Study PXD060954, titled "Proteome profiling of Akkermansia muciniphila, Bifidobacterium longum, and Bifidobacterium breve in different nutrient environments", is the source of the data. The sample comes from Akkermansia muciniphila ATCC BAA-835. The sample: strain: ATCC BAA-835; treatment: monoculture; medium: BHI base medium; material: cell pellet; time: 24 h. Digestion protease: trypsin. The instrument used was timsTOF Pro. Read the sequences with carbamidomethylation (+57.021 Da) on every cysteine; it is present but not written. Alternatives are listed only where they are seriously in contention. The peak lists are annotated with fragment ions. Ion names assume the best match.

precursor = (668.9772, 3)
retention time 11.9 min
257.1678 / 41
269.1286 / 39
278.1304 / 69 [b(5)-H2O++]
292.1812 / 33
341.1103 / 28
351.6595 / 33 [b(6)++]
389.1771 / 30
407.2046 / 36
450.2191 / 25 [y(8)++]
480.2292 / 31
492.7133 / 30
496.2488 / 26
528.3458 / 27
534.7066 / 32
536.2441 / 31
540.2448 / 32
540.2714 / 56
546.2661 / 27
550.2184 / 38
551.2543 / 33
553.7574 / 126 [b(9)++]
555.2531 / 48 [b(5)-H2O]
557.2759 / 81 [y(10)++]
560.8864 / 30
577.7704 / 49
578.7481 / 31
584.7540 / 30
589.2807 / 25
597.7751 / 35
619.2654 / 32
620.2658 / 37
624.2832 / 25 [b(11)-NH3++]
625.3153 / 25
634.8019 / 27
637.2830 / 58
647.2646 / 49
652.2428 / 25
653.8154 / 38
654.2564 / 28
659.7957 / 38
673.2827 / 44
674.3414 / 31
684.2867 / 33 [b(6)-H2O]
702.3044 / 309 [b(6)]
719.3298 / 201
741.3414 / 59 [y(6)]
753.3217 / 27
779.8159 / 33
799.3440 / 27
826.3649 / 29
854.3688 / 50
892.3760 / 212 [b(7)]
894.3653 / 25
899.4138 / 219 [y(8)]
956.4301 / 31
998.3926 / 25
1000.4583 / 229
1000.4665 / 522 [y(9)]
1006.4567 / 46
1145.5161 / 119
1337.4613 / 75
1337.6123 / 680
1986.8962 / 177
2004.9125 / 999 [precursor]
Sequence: RGEETEW(kyn)ITSADDHNIK [possible, 40%]